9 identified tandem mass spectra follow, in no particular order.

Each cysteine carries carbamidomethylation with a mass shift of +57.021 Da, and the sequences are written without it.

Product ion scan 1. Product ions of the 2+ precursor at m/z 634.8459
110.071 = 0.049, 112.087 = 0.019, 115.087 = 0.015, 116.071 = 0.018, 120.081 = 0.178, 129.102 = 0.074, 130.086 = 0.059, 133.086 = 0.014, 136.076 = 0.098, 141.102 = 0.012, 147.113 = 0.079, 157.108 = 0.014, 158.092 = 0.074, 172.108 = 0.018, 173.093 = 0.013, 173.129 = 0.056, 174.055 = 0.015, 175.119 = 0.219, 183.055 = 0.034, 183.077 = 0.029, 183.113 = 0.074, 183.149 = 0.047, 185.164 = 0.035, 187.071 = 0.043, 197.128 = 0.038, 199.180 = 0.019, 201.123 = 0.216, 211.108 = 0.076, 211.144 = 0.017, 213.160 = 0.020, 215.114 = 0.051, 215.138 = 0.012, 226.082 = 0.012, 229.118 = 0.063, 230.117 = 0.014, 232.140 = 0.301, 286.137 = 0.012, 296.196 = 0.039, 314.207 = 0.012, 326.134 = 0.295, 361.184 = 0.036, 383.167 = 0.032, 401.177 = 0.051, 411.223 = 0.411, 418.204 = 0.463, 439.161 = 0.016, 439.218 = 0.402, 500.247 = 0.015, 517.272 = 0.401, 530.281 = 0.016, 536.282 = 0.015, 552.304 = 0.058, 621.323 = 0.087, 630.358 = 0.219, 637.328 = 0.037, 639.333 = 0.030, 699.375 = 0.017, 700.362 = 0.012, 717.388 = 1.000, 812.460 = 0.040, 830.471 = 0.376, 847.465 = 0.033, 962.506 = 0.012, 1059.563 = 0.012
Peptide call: (-17.03)-QVDLLSLVGEGR
Confidence: 99%
Measured neutral mass: 1267.677 Da
Fragment matches: 112.087 is immonium R-NH3 | 157.108 is y1-H2O | 158.092 is y1-NH3 | 173.129 is int LS-CO | 175.119 is y1 | 183.113 is a2 | 185.164 is int LV-CO | 187.071 is int GE | 201.123 is int LS | 211.108 is b2 | 213.160 is int LV | 215.114 is y2-NH3 | 229.118 is int DL | 232.140 is y2 | 286.137 is int VGE | 296.196 is int LLS-H2O | 314.207 is int LLS | 326.134 is b3 | 361.184 is y3 | 401.177 is y4-NH3 | 411.223 is a4 | 418.204 is y4 | 439.218 is b4 | 500.247 is y5-NH3 | 517.272 is y5 | 552.304 is b5 | 621.323 is b6-H2O | 630.358 is y6 | 639.333 is b6 | 699.375 is y7-H2O | 700.362 is y7-NH3 | 717.388 is y7 | 812.460 is y8-H2O | 830.471 is y8

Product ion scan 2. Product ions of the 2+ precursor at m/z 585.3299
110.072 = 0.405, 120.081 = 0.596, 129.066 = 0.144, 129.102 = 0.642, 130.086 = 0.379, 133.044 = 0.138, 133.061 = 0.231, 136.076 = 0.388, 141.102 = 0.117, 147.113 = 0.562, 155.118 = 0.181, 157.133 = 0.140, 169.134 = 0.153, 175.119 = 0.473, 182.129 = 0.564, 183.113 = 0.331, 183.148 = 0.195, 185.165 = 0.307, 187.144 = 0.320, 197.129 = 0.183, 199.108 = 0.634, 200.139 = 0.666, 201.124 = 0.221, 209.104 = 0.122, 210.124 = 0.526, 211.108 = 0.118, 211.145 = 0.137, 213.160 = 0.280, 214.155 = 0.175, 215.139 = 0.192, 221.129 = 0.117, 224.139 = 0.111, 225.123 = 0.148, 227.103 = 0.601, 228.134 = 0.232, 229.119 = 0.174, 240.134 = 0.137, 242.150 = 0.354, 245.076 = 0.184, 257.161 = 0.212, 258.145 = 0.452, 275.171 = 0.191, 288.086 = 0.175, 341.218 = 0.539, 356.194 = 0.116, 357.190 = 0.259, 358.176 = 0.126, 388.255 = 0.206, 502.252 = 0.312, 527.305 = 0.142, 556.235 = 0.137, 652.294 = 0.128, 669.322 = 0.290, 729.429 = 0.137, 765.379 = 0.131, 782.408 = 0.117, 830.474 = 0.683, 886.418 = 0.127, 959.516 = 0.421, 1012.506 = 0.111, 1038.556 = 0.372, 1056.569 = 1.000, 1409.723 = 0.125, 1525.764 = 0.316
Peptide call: IPETNNLLQK
Confidence: 99%
Measured neutral mass: 1168.645 Da
Fragment matches: 129.102 is y1-H2O | 130.086 is y1-NH3 | 147.113 is y1 | 183.148 is a2 | 211.145 is b2 | 257.161 is y2-H2O | 258.145 is y2-NH3 | 275.171 is y2 | 341.218 is int NLL | 388.255 is y3 | 556.235 is int PETNN | 652.294 is b6-NH3 | 669.322 is b6 | 729.429 is y6 | 765.379 is b7-NH3 | 782.408 is b7 | 830.474 is y7 | 959.516 is y8 | 1038.556 is y9-H2O | 1056.569 is y9

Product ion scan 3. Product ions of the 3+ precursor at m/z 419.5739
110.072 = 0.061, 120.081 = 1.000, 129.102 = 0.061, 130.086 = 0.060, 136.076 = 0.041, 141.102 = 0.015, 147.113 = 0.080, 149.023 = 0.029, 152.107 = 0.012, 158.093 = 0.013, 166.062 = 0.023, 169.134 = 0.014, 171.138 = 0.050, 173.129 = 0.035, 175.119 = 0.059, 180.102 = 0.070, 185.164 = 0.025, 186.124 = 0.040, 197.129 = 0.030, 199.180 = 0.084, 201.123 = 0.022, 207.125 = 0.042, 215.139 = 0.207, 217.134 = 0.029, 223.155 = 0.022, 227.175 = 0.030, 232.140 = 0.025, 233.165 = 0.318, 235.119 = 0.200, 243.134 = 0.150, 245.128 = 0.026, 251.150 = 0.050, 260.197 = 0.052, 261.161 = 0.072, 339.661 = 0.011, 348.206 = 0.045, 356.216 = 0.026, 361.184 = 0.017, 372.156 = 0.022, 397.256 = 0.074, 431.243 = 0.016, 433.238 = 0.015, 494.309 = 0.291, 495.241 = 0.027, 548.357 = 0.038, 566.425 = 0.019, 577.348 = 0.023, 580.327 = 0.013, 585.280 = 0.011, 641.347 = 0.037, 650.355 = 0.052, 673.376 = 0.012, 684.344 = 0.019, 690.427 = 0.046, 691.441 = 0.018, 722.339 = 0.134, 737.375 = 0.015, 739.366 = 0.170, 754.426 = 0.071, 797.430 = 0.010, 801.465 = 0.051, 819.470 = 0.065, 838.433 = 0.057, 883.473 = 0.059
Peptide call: FLLELM(+15.99)PHIK
Confidence: 99%
Measured neutral mass: 1255.700 Da
Fragment matches: 110.072 is immonium H | 120.081 is immonium F | 129.102 is y1-H2O | 130.086 is y1-NH3 | 147.113 is y1 | 199.180 is int LL-CO | 207.125 is int PH-CO | 215.139 is int LE-CO | 223.155 is int HI-CO | 227.175 is int LL | 233.165 is a2 | 235.119 is int PH | 243.134 is int LE | 251.150 is int HI | 260.197 is y2 | 261.161 is b2 | 348.206 is int PHI | 356.216 is int LLE | 397.256 is y3 | 433.238 is y7-H2O++ | 494.309 is y4 | 495.241 is int LM(+15.99)PH | 577.348 is y5-CH4SO | 641.347 is y5 | 690.427 is y6-CH4SO | 754.426 is y6 | 819.470 is y7-CH4SO | 883.473 is y7

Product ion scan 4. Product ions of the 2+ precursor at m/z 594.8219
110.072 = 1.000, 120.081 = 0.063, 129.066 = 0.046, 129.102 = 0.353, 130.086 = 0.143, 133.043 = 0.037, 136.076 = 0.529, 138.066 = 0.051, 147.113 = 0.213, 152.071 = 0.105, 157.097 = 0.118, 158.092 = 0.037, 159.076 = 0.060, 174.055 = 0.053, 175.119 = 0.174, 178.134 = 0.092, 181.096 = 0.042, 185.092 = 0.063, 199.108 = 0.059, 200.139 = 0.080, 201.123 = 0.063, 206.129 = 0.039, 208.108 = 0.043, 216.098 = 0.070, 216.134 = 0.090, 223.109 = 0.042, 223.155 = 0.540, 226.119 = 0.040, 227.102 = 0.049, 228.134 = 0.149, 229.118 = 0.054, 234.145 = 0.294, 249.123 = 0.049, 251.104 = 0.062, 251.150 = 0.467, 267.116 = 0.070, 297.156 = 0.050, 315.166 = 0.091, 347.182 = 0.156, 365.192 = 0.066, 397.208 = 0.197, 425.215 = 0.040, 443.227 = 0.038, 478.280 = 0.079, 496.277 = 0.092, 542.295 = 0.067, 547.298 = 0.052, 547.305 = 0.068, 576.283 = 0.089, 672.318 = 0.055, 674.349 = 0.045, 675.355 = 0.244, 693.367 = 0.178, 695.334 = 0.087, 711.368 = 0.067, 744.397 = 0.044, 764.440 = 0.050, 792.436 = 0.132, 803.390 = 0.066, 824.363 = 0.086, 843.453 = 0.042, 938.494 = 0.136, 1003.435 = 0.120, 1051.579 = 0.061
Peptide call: HLNLSQVYSK
Confidence: 99%
Measured neutral mass: 1187.629 Da
Fragment matches: 110.072 is immonium H | 129.102 is y1-H2O | 130.086 is y1-NH3 | 136.076 is immonium Y | 147.113 is y1 | 200.139 is int LN-CO | 201.123 is int LS | 216.098 is int SQ | 216.134 is y2-H2O | 223.109 is int YS-CO | 223.155 is a2 | 228.134 is int LN | 234.145 is y2 | 251.104 is int YS | 251.150 is b2 | 297.156 is int NLS-H2O | 315.166 is int NLS | 365.192 is b3 | 397.208 is y3 | 443.227 is int NLSQ | 478.280 is b4 | 496.277 is y4 | 547.298 is b5-H2O | 675.355 is b6-H2O | 693.367 is b6 | 711.368 is y6 | 764.440 is a7 | 792.436 is b7 | 938.494 is y8 | 1051.579 is y9

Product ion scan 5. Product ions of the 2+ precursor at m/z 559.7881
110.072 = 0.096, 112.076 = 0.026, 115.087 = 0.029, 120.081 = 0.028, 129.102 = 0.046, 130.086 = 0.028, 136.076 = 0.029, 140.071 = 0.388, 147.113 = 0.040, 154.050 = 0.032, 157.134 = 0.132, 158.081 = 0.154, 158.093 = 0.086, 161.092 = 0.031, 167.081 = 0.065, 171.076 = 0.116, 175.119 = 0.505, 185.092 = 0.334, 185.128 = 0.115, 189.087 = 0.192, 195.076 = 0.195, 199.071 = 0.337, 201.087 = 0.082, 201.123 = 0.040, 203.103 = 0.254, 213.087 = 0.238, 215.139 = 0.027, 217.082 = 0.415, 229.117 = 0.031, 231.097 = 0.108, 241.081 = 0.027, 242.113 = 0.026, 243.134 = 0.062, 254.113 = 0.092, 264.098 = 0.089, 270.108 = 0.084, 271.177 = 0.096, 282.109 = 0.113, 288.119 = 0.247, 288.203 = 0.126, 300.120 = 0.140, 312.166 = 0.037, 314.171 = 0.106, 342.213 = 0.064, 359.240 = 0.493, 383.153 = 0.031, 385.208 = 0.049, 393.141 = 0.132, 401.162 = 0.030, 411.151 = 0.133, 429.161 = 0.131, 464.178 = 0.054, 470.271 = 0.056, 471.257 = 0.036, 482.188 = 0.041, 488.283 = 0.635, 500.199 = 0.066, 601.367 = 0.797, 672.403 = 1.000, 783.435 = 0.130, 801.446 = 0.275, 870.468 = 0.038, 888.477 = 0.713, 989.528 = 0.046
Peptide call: ETSEALEALR
Confidence: 99%
Measured neutral mass: 1117.562 Da
Fragment matches: 157.134 is int AL-CO | 158.093 is y1-NH3 | 161.092 is int TS-CO | 171.076 is int TS-H2O | 175.119 is y1 | 185.128 is int AL | 189.087 is int TS | 199.071 is int SE-H2O | 201.087 is int EA | 203.103 is a2 | 213.087 is b2-H2O | 215.139 is int LE-CO | 217.082 is int SE | 231.097 is b2 | 243.134 is int LE | 270.108 is int SEA-H2O | 271.177 is y2-NH3 | 288.119 is int SEA | 288.203 is y2 | 300.120 is b3-H2O | 314.171 is int EAL | 342.213 is y3-NH3 | 359.240 is y3 | 385.208 is int ALEA | 429.161 is b4-H2O | 470.271 is y4-H2O | 471.257 is y4-NH3 | 488.283 is y4 | 500.199 is b5-H2O | 601.367 is y5 | 672.403 is y6 | 783.435 is y7-H2O | 801.446 is y7 | 870.468 is y8-H2O | 888.477 is y8 | 989.528 is y9

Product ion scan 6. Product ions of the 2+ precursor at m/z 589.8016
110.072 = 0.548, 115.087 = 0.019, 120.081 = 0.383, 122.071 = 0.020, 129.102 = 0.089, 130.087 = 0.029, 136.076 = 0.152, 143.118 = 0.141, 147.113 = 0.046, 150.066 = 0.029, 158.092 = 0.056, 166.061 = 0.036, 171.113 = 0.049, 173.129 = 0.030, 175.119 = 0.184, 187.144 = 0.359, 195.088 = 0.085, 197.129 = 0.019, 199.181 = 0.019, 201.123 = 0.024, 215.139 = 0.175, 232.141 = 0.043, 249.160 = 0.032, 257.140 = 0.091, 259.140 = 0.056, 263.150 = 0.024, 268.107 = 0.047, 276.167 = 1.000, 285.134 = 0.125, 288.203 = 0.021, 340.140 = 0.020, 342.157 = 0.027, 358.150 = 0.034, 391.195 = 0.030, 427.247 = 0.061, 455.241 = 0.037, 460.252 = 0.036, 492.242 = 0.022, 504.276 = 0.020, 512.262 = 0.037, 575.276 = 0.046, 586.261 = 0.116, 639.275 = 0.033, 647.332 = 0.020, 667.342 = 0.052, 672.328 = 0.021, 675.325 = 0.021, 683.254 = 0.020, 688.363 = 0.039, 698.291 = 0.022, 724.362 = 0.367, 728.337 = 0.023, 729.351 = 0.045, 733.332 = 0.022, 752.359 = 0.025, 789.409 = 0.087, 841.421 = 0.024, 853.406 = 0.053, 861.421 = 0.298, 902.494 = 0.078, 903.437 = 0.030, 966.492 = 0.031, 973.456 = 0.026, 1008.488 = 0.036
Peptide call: GLFHGYLDTR
Confidence: 99%
Measured neutral mass: 1177.589 Da
Fragment matches: 110.072 is immonium H | 120.081 is immonium F | 136.076 is immonium Y | 143.118 is a2 | 158.092 is y1-NH3 | 171.113 is b2 | 175.119 is y1 | 195.088 is int HG | 257.140 is int FH-CO | 259.140 is y2-NH3 | 276.167 is y2 | 285.134 is int FH | 342.157 is int FHG | 358.150 is int HGY | 391.195 is y3 | 427.247 is a4 | 455.241 is b4 | 504.276 is y4 | 512.262 is b5 | 647.332 is a6 | 667.342 is y5 | 675.325 is b6 | 724.362 is y6 | 861.421 is y7 | 903.437 is b8 | 1008.488 is y8

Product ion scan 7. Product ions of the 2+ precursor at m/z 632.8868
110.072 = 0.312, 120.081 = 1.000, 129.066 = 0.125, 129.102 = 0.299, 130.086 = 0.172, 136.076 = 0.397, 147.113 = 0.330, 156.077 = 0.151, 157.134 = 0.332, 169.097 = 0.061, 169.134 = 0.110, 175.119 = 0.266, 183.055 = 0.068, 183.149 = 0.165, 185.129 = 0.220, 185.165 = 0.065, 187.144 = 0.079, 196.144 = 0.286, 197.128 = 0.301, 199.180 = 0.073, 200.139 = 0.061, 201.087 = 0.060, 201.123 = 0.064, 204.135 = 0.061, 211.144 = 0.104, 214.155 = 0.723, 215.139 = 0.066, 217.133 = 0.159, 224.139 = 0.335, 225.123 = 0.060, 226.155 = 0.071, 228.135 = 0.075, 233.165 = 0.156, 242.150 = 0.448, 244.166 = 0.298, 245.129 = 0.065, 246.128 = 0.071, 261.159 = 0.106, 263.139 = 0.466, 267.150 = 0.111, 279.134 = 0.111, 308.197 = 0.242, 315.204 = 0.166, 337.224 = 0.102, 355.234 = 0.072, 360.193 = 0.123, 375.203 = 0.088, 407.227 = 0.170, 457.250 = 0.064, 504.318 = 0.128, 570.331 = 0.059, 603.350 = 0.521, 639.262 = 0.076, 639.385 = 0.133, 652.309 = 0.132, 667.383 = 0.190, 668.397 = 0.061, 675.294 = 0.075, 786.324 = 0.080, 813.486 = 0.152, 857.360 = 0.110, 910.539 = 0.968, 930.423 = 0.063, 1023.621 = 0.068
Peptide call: QIIPPIPVYPK
Confidence: 99%
Measured neutral mass: 1263.759 Da
Fragment matches: 129.102 is y1-H2O | 130.086 is y1-NH3 | 136.076 is immonium Y | 147.113 is y1 | 214.155 is a2 | 224.139 is b2-H2O | 225.123 is b2-NH3 | 226.155 is y2-H2O | 242.150 is b2 | 244.166 is y2 | 308.197 is int IPP | 337.224 is b3-H2O | 355.234 is b3 | 360.193 is int PVY | 407.227 is y3 | 504.318 is int PPIPV | 570.331 is int PIPVY | 603.350 is y5 | 667.383 is int PPIPVY | 813.486 is y7 | 910.539 is y8 | 1023.621 is y9

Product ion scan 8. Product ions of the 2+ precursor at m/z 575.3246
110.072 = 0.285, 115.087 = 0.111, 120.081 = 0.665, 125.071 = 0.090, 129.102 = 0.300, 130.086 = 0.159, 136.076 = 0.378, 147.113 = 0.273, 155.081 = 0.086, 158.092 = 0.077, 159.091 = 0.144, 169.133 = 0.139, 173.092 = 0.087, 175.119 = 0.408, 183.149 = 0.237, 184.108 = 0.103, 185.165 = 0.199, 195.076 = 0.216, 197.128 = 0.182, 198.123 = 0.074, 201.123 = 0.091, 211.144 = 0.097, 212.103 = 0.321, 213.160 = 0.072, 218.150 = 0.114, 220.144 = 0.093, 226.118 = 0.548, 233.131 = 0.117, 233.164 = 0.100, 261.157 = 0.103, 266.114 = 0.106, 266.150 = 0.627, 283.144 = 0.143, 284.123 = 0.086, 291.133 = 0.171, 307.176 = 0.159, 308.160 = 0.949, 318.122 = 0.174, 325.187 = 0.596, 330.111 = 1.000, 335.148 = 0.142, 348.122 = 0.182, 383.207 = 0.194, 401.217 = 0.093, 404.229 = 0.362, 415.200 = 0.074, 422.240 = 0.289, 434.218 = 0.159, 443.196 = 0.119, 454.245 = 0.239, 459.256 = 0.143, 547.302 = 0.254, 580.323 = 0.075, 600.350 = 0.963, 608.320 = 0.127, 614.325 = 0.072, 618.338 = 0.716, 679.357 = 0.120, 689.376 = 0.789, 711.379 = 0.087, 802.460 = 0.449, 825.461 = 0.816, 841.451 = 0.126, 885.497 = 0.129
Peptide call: NPIPQPVWAK
Confidence: 99%
Measured neutral mass: 1148.635 Da
Fragment matches: 129.102 is y1-H2O | 130.086 is y1-NH3 | 147.113 is y1 | 159.091 is immonium W | 184.108 is a2 | 195.076 is b2-NH3 | 201.123 is y2-NH3 | 212.103 is b2 | 218.150 is y2 | 307.176 is b3-H2O | 308.160 is b3-NH3 | 325.187 is b3 | 383.207 is int PVW | 404.229 is y3 | 422.240 is b4 | 454.245 is int PVWA | 600.350 is y5 | 608.320 is int PQPVW | 679.357 is int PQPVWA | 711.379 is y6-NH3 | 825.461 is y7

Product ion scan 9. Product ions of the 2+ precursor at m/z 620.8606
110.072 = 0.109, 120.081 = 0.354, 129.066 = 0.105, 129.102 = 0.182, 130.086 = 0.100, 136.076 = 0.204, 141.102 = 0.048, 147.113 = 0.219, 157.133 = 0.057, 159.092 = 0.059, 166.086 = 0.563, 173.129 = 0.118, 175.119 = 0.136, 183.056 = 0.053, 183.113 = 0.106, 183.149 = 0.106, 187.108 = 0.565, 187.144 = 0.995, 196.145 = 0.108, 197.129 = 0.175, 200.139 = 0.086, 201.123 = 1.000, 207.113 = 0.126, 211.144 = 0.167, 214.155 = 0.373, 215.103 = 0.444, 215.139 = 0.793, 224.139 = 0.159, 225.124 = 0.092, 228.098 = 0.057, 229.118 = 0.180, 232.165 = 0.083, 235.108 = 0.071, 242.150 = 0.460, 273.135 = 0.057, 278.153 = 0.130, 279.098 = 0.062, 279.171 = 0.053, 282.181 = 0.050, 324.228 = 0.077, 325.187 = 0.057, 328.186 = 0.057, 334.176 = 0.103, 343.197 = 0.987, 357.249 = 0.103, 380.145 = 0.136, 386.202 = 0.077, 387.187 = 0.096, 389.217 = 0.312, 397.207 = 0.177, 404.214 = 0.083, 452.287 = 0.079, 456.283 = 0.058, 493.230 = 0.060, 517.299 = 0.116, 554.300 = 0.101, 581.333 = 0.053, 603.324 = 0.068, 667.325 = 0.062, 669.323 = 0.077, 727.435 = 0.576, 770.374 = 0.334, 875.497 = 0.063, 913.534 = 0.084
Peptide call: DVLSVPLIQEK
Confidence: 99%
Measured neutral mass: 1239.707 Da
Fragment matches: 129.102 is y1-H2O | 130.086 is y1-NH3 | 147.113 is y1 | 187.108 is a2 | 215.103 is b2 | 324.228 is int PLI | 328.186 is b3 | 386.202 is y3-H2O | 387.187 is y3-NH3 | 397.207 is b4-H2O | 404.214 is y3 | 452.287 is int PLIQ | 517.299 is y4 | 581.333 is int PLIQE | 727.435 is y6 | 913.534 is y8

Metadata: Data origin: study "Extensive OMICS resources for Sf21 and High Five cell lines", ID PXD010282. The study's record names Spodoptera frugiperda and Trichoplusia ni. Peptides were produced with trypsin as the protease. Charge deconvolution was applied to those fragments whose charge was readable.